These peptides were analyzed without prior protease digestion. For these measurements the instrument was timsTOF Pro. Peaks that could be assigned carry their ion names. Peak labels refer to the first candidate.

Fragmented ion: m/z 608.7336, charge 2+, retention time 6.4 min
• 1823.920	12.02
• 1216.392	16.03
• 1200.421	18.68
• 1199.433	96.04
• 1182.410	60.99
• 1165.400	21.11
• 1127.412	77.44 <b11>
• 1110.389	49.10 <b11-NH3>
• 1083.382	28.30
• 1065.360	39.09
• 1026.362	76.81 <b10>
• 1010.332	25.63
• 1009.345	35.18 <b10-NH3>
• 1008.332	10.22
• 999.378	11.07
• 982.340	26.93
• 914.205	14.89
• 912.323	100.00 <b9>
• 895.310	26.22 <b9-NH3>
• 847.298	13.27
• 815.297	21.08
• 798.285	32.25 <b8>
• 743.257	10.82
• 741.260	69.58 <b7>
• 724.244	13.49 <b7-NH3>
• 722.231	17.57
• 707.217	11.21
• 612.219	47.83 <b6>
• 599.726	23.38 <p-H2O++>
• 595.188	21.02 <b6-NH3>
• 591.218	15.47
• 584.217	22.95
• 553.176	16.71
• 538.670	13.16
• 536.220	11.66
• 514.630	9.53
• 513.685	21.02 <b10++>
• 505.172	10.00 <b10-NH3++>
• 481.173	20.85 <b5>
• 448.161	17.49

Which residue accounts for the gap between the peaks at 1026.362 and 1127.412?
The spacing of 101.050 matches threonine (T), whose residue mass is 101.048.

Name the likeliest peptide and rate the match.
* NGDHGMEGNNTA - near certain